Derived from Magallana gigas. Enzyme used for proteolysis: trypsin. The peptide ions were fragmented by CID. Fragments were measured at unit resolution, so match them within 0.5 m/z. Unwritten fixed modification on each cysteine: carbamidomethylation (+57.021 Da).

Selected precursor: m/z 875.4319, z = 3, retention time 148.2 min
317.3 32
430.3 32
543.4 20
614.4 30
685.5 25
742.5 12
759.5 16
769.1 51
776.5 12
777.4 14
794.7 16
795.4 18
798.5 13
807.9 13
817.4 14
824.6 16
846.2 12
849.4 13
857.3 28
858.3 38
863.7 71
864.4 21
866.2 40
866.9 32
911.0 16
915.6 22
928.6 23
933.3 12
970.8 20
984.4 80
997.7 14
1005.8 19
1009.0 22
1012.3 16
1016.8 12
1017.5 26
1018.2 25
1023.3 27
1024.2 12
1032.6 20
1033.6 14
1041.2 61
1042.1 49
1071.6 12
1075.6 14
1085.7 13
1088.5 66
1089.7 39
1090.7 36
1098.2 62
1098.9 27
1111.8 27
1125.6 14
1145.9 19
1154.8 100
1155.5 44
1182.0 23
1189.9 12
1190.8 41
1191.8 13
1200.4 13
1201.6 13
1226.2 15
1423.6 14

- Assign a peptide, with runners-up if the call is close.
  MASLTSGFSGADIANICNEAALIAAR (confident)

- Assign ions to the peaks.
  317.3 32 y3
430.3 32 y4
543.4 20 y5
614.4 30 y6
685.5 25 y7
742.5 12 n/a
759.5 16 n/a
769.1 51 b16^2+
776.5 12 n/a
777.4 14 b8-18
794.7 16 n/a
795.4 18 b8
798.5 13 n/a
807.9 13 y15^2+
817.4 14 n/a
824.6 16 n/a
846.2 12 n/a
849.4 13 b17^2+
857.3 28 n/a
858.3 38 n/a
863.7 71 n/a
864.4 21 b9-18
866.2 40 n/a
866.9 32 n/a
911.0 16 n/a
915.6 22 y18^2+
928.6 23 y9
933.3 12 n/a
970.8 20 b19^2+
984.4 80 n/a
997.7 14 n/a
1005.8 19 n/a
1009.0 22 n/a
1012.3 16 n/a
1016.8 12 n/a
1017.5 26 y20^2+
1018.2 25 n/a
1023.3 27 n/a
1024.2 12 n/a
1032.6 20 b21-18^2+
1033.6 14 n/a
1041.2 61 b21^2+
1042.1 49 n/a
1071.6 12 y10-17
1075.6 14 n/a
1085.7 13 n/a
1088.5 66 y10
1089.7 39 y10 isotope
1090.7 36 n/a
1098.2 62 b22^2+
1098.9 27 n/a
1111.8 27 y22^2+
1125.6 14 b12
1145.9 19 n/a
1154.8 100 b23^2+
1155.5 44 n/a
1182.0 23 n/a
1189.9 12 b24^2+
1190.8 41 n/a
1191.8 13 n/a
1200.4 13 n/a
1201.6 13 y11
1226.2 15 n/a
1423.6 14 b15